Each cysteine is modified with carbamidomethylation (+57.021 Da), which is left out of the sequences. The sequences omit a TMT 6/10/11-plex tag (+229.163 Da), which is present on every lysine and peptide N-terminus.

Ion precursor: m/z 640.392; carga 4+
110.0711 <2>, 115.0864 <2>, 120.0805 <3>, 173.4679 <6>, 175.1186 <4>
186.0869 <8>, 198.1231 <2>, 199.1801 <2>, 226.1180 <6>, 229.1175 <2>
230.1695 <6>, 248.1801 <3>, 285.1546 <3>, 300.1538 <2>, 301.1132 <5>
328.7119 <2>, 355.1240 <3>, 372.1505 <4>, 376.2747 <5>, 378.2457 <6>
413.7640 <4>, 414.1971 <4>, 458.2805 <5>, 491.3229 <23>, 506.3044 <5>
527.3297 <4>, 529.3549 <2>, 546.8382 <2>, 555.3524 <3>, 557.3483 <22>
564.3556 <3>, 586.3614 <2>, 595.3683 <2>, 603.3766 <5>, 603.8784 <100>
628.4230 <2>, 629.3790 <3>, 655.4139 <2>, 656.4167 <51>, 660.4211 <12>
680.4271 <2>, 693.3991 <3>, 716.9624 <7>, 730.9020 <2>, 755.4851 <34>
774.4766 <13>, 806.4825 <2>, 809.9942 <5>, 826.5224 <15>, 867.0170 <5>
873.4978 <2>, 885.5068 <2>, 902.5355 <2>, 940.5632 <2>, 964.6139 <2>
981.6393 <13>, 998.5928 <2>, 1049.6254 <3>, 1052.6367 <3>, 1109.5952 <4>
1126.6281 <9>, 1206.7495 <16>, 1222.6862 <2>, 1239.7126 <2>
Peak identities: y1 +R 175.1186; y5 527.3297; y7 +PK 981.6393; y7^2 491.3229; y8^2 +Q 555.3524; y9 +P 1206.7495; y9^2 603.8784; y10^2 +I 660.4211; y11^2 +L 716.9624; y12^2 +D 774.4766; y13^2 +A 809.9942; y14^2 +N 867.0170; y15^2 +A 902.5355; b2 +VE 458.2805; b3 +V 557.3483; b4 +V 656.4167; b5 +V 755.4851; b6 +A 826.5224; b7 +N 940.5632; b9 +AD 1126.6281; b10 +L 1239.7126; y7-17 964.6139; y8-17^2 546.8382; y9-17^2 595.3683; b9-17 1109.5952; b10-17 1222.6862; a3 529.3549; a4 628.4230; int. AN 186.0869; int. PQ-28 198.1231; int. PQ 226.1180; int. EV 229.1175; int. VAN 285.1546; int. ADL 300.1538; int. NAD 301.1132; int. ANAD 372.1505; int. NADL 414.1971; int. PQPK 680.4271; tag ion 230.1695
Peptide call: VEVVVANADLIPQPKPLAAR
Certainty: secure
Other possibilities: n/a
Molecular formula: C111[13C]8H202N28[15N]2O31
Calculated monoisotopic mass: 2557.5361 Da
Bonds covered: 14 of 19
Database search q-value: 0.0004
Protein's organism: Chaetomium thermophilum

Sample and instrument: Sample: Thermochaetoides thermophila. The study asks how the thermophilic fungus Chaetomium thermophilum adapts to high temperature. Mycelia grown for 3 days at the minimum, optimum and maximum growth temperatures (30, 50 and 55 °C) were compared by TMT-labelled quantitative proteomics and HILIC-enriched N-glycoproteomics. Sample conditions: strain: CGMCC 3.17990; material: mycelium; medium: CCM medium; time: 3 days growth; temperature: 30, 50 and 55 °C mixed in one TMT set; fraction: 2. Protein digestion was performed with trypsin. The fragmentation method was HCD, and the measurements were made on Q Exactive Plus.